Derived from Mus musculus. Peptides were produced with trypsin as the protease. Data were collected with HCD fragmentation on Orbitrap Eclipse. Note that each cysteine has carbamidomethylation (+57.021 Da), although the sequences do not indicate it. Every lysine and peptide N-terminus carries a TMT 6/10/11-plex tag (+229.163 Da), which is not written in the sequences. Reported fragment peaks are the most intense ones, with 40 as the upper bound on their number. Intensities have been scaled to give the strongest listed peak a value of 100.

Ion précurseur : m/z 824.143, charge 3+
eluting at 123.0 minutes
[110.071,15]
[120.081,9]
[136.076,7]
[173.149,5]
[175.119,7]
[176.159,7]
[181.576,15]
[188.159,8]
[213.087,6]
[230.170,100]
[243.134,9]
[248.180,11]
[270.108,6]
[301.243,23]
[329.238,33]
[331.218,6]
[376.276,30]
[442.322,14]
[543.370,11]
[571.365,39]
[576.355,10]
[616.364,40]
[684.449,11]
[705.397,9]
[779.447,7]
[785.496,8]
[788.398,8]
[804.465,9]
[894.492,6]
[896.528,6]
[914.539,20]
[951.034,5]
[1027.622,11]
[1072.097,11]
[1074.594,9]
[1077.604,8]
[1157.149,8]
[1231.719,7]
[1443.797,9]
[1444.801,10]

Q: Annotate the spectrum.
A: y1 +K at 376.276, y3 +AE at 576.355, y4 +E at 705.397, y5 +V at 804.465, y9 at 1231.719, y9^2 at 616.364, y11 +PD at 1443.797, b1 +V at 329.238, b2 +L at 442.322, b3 +E at 571.365, b4 +I at 684.449, b5 +T at 785.496, b6 +E at 914.539, b7 +L at 1027.622, b6-H2O at 896.528, a1 at 301.243, a3 at 543.370, PD internal at 213.087, LE internal at 243.134, PDG internal at 270.108, tag ion at 230.170, y11+i at 1444.801

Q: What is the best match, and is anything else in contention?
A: VLEITELPDGITRVEAEK [99%]

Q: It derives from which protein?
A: R3H domain containing 1 (R3hdm1, E9Q9Q2), residues 1020 to 1037.